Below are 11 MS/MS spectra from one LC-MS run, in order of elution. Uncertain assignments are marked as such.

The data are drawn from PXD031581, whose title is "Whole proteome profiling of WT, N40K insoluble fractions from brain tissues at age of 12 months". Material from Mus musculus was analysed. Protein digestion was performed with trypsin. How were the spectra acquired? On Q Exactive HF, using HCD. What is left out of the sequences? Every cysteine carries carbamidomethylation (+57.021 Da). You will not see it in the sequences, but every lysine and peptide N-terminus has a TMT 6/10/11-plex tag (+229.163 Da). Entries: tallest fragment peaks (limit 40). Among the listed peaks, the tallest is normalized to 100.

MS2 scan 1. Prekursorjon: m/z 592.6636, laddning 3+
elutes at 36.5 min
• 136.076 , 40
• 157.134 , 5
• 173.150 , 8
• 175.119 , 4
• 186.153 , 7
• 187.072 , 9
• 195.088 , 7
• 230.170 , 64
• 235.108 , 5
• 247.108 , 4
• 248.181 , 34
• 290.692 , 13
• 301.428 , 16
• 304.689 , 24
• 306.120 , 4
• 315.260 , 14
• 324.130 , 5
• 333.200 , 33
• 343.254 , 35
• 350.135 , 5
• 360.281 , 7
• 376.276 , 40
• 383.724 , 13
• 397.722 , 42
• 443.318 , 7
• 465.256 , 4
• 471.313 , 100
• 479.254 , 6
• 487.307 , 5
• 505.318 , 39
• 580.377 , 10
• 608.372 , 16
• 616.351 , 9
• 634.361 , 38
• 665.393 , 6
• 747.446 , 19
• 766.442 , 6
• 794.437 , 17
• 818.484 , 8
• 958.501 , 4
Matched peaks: 136.076 is imm(Y) | 187.072 is GE internal | 195.088 is HG internal | 230.170 is cleaved tag | 235.108 is YA internal | 304.689 is b3++ | 306.120 is HGE-H2O internal | 315.260 is a1 | 324.130 is HGE internal | 333.200 is b4++ | 343.254 is b1 | 350.135 is GEY internal | 376.276 is y1 | 397.722 is b5++ | 443.318 is a2 | 471.313 is b2 | 479.254 is b6++ | 487.307 is y2-H2O | 505.318 is y2 | 580.377 is a3 | 608.372 is b3 | 616.351 is y3-H2O | 634.361 is y3 | 665.393 is b4 | 747.446 is y4 | 766.442 is a5 | 794.437 is b5 | 818.484 is y5
Assignment: IQHGEYALEEK with an M+1 precursor - 0.99

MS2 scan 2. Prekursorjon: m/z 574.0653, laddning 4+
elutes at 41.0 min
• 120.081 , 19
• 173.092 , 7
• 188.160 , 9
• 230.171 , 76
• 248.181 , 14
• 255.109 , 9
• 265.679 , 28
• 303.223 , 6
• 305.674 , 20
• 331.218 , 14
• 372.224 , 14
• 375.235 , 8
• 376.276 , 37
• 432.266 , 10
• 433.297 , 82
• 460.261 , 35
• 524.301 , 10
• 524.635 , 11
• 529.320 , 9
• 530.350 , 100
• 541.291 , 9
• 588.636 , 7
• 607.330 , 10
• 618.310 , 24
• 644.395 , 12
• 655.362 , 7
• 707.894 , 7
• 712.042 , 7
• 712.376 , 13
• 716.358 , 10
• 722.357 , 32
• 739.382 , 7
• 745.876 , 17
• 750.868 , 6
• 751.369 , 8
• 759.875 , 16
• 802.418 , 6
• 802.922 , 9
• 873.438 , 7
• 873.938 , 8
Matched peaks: 120.081 is imm(F) | 230.171 is cleaved tag | 265.679 is y3++ | 303.223 is a1 | 331.218 is b1 | 376.276 is y1 | 432.266 is a2 | 433.297 is y2 | 460.261 is b2 | 524.301 is y12+++ | 524.635 is y12+++ isotope | 529.320 is y8++ | 530.350 is y3 | 607.330 is b3 | 618.310 is b8++ | 644.395 is y4 | 707.894 is y11++ | 716.358 is b10-NH3++ | 722.357 is b4 | 759.875 is b11-NH3++ | 873.438 is b13-NH3++ | 873.938 is b13-NH3++ isotope
Assignment: TEFDRELDRGSLNPGK with an M+1 precursor - 0.99

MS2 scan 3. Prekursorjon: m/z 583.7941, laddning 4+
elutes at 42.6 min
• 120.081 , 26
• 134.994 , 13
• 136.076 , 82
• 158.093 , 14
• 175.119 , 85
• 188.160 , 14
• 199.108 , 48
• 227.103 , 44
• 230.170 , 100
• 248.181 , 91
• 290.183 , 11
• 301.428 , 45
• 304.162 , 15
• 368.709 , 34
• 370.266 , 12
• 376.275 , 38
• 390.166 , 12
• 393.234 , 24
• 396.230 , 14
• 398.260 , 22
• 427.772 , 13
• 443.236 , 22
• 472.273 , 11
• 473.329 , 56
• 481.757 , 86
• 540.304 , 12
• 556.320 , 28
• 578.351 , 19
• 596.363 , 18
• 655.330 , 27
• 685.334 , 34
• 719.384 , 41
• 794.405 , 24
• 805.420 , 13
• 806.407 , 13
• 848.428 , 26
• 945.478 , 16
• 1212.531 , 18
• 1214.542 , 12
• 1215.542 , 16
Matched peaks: 120.081 is imm(F) | 136.076 is imm(Y) | 158.093 is y1-NH3 | 175.119 is y1 | 199.108 is PE-CO internal | 227.103 is PE internal | 230.170 is cleaved tag | 304.162 is y2 | 368.709 is y5++ | 390.166 is PEY internal | 393.234 is b1 | 443.236 is y3-NH3 | 481.757 is y7++ | 540.304 is b2 | 556.320 is y4-NH3 | 655.330 is b3 | 685.334 is b9++ | 719.384 is y5-NH3 | 794.405 is b4-NH3 | 848.428 is y6-NH3 | 945.478 is y7-NH3
Assignment: YFDRINESDPEYLRER with an M+1 precursor - 0.85; anything else - 0.15

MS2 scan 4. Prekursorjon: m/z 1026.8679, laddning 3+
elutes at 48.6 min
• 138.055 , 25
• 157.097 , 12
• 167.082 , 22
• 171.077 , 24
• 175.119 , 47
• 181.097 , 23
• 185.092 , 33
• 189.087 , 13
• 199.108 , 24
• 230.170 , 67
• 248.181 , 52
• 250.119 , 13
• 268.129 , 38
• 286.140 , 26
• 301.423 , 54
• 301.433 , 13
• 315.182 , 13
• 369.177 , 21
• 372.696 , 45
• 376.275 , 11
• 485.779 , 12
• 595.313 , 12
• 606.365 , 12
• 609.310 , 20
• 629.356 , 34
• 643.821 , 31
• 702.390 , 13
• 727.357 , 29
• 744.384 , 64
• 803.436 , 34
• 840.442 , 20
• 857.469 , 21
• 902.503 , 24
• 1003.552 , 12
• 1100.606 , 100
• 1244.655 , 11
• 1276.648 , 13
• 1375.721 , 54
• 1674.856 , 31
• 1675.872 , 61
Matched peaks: 157.097 is PS-CO internal | 167.082 is PS-H2O internal | 171.077 is ST-H2O internal | 175.119 is y1 | 181.097 is TP-H2O internal | 185.092 is PS internal | 189.087 is ST internal | 199.108 is TP internal | 230.170 is cleaved tag | 268.129 is PST-H2O internal | 286.140 is PST internal | 315.182 is b3++ | 372.696 is b4++ | 485.779 is b6++ | 609.310 is b8++ | 629.356 is b3 | 643.821 is b9-H2O++ | 702.390 is y7 | 727.357 is b4-NH3 | 744.384 is b4 | 803.436 is y8 | 840.442 is b5-NH3 | 857.469 is b5 | 902.503 is y9 | 1003.552 is y10 | 1100.606 is y11 | 1674.856 is y17 | 1675.872 is y17 isotope
Assignment: RQDDLISCSVPSTTSTPTVTSAAGLQR with an M+1 precursor - 0.90

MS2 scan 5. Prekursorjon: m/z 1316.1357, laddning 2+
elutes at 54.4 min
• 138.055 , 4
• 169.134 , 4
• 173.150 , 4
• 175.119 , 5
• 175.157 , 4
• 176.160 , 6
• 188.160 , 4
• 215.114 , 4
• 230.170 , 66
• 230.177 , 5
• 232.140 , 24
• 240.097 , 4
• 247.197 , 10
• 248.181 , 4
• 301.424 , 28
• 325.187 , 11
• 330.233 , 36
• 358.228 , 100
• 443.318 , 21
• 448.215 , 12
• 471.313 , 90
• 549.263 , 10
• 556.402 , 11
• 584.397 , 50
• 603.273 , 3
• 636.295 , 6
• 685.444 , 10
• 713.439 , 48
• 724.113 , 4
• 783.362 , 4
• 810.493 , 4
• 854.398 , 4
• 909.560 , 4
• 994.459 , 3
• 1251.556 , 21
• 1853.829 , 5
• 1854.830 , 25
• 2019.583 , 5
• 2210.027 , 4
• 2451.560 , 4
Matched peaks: 175.119 is y1 | 215.114 is y2-NH3 | 230.170 is cleaved tag | 232.140 is y2 | 325.187 is PVQ internal | 330.233 is a1 | 358.228 is b1 | 443.318 is a2 | 448.215 is y4 | 471.313 is b2 | 549.263 is y5 | 556.402 is a3 | 584.397 is b3 | 603.273 is PVQYD internal | 636.295 is y6 | 685.444 is a4 | 713.439 is b4 | 783.362 is y7 | 810.493 is b5 | 854.398 is y8 | 909.560 is b6 | 994.459 is y10-CH4SO | 1251.556 is y12-CH4SO | 1853.829 is y17-CH4SO | 1854.830 is y17-CH4SO isotope
Assignment: QLIEPVQYDEQGM(ox)AFSTSEGR with an M+1 precursor - 0.95

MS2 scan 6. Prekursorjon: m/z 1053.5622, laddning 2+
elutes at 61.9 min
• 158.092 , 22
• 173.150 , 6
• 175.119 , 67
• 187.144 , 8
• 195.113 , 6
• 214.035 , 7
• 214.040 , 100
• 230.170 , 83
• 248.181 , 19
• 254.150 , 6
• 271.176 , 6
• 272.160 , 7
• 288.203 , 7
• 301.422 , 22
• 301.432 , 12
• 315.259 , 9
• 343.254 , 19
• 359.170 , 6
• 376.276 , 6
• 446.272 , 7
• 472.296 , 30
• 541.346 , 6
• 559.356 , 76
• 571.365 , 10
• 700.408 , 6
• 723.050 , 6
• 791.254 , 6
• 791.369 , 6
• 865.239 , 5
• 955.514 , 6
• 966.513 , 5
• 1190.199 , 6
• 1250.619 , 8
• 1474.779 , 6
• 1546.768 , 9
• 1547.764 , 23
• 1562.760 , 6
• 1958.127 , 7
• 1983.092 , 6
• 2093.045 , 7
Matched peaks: 158.092 is y1-NH3 | 175.119 is y1 | 230.170 is cleaved tag | 254.150 is LGT-H2O internal | 271.176 is y2-NH3 | 272.160 is LGT internal | 288.203 is y2 | 315.259 is a1 | 343.254 is b1 | 446.272 is y4 | 472.296 is b2 | 541.346 is y5-H2O | 559.356 is y5 | 571.365 is b3 | 700.408 is b4 | 1547.764 is b11
Assignment: LEVERDNFAQ(deam)DLGTLR - 0.45; LEVERDNFAQDLGTLR with an M+1 precursor - 0.40; LEVERDN(deam)FAQDLGTLR - 0.05

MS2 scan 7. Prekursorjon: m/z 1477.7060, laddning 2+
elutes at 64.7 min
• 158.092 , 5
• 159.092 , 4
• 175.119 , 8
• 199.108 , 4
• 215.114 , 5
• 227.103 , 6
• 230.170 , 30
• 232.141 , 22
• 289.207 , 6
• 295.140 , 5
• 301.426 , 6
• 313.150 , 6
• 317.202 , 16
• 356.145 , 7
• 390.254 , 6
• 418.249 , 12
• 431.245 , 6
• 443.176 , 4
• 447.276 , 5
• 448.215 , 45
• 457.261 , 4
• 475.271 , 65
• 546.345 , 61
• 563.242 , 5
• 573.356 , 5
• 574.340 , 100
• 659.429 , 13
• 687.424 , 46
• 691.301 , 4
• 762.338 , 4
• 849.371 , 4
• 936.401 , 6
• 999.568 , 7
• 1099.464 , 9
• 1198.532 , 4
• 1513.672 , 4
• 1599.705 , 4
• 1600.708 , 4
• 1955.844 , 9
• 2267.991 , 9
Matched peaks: 158.092 is y1-NH3 | 159.092 is imm(W) | 175.119 is y1 | 199.108 is PT internal | 215.114 is y2-NH3 | 227.103 is PE internal | 230.170 is cleaved tag | 232.141 is y2 | 289.207 is a1 | 295.140 is PTN-H2O internal | 313.150 is PTN internal | 317.202 is b1 | 356.145 is PEE internal | 390.254 is a2 | 418.249 is b2 | 443.176 is PEES internal | 447.276 is a3 | 448.215 is y4 | 457.261 is b3-H2O | 475.271 is b3 | 546.345 is a4 | 563.242 is y5 | 574.340 is b4 | 659.429 is a5 | 687.424 is b5 | 691.301 is y6 | 762.338 is y7 | 849.371 is y8 | 936.401 is y9 | 999.568 is b8 | 1099.464 is y10 | 1198.532 is y11
Assignment: STGVLPTNPEESWQ(deam)VYSSAQDSEGR - 0.50; STGVLPTNPEESWQVYSSAQDSEGR with an M+1 precursor - 0.45

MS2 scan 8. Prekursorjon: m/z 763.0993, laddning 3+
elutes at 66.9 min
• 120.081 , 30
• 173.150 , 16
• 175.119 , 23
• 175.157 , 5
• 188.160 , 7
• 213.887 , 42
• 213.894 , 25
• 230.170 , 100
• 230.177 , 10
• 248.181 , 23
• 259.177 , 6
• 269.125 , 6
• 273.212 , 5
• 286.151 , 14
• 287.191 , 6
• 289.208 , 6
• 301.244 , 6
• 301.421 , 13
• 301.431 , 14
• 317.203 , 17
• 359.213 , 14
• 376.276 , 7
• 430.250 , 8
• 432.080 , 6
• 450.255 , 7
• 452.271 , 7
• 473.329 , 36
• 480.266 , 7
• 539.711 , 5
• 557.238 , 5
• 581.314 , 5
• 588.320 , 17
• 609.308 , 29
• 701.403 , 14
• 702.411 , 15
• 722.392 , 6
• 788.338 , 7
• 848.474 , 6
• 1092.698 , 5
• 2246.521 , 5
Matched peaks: 120.081 is imm(F) | 230.170 is cleaved tag | 359.213 is b1 | 376.276 is y1 | 430.250 is b2 | 473.329 is y2 | 588.320 is b4 | 701.403 is b5 | 702.411 is b5 isotope | 848.474 is b6
Assignment: EAASLFAEM(ox)FGGKPK with an M+1 precursor - 0.99

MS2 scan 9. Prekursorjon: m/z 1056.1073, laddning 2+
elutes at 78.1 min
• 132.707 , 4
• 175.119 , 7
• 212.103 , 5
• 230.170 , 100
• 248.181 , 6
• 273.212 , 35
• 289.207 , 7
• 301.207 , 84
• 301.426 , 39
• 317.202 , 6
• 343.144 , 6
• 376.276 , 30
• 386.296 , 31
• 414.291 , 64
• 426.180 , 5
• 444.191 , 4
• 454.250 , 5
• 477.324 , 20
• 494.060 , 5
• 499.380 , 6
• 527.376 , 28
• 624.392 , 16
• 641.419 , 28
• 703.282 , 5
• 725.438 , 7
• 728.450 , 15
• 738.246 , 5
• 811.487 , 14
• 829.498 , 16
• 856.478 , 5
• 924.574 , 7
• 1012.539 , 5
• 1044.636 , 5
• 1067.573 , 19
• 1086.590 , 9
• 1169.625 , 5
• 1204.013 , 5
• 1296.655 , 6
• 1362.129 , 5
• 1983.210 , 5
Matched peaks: 212.103 is PN internal | 230.170 is cleaved tag | 273.212 is a1 | 301.207 is b1 | 343.144 is PNM internal | 376.276 is y1 | 386.296 is a2 | 414.291 is b2 | 444.191 is TPNM internal | 477.324 is y2 | 499.380 is a3 | 527.376 is b3 | 624.392 is y3 | 641.419 is b4 | 725.438 is y4 | 728.450 is b5 | 811.487 is b6-H2O | 829.498 is b6 | 856.478 is y5 | 924.574 is b7-H2O | 1067.573 is y7
Assignment: AIINSTITPNMTFTK with an M+1 precursor - 0.99

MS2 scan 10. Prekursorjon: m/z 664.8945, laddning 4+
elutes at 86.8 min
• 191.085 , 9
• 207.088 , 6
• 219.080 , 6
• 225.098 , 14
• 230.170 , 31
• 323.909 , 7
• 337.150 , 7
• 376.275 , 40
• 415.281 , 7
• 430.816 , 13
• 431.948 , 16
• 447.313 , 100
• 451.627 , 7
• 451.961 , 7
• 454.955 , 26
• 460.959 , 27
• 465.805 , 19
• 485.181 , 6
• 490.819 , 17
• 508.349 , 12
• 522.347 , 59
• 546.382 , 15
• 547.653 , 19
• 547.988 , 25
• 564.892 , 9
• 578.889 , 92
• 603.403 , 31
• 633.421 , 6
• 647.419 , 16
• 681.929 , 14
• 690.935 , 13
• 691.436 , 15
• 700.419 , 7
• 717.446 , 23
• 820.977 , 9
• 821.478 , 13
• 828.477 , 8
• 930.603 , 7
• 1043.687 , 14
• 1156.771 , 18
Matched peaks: 191.085 is SM-CO internal | 207.088 is HS-H2O internal | 219.080 is SM internal | 225.098 is HS internal | 230.170 is cleaved tag | 376.275 is y1 | 415.281 is b3++ | 431.948 is b7+++ | 447.313 is y2 | 460.959 is b8+++ | 465.805 is b4++ | 485.181 is HSME internal | 522.347 is b5++ | 546.382 is y3 | 547.653 is b10+++ | 547.988 is b10+++ isotope | 578.889 is b6++ | 603.403 is y4 | 647.419 is b7++ | 681.929 is b8-H2O++ | 690.935 is b8++ | 691.436 is b8++ isotope | 700.419 is y5-NH3 | 717.446 is y5 | 820.977 is b10++ | 821.478 is b10++ isotope | 828.477 is y6-NH3 | 930.603 is b4 | 1043.687 is b5 | 1156.771 is b6
Assignment: KLETLLHSMEVAQNGVAK with an M+1 precursor - 0.99

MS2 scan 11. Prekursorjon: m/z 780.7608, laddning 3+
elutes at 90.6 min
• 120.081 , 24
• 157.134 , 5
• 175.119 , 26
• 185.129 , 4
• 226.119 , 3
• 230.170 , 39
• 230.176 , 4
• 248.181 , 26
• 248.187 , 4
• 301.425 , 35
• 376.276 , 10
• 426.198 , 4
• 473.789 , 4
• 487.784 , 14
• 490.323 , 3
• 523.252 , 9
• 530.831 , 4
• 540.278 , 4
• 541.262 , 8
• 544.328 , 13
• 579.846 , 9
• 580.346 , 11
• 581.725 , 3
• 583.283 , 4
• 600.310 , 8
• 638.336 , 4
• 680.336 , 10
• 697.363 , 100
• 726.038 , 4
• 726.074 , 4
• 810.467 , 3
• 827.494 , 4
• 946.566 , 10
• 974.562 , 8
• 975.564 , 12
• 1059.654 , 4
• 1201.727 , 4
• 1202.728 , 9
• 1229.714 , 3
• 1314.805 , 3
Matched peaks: 120.081 is imm(F) | 157.134 is AL-CO internal | 175.119 is y1 | 185.129 is AL internal | 226.119 is PQ internal | 230.170 is cleaved tag | 426.198 is PQAE internal | 487.784 is b7++ | 523.252 is PPQAE internal | 544.328 is b8++ | 579.846 is b9++ | 580.346 is b9++ isotope | 583.283 is y5-NH3 | 600.310 is y5 | 680.336 is y6-NH3 | 697.363 is y6 | 810.467 is b6-NH3 | 827.494 is b6 | 946.566 is a7 | 974.562 is b7 | 975.564 is b7 isotope | 1201.727 is a10 | 1202.728 is a10 isotope | 1229.714 is b10
Assignment: RAALEGFLAALQGDPPQAER with an M+1 precursor - 0.85; anything else - 0.15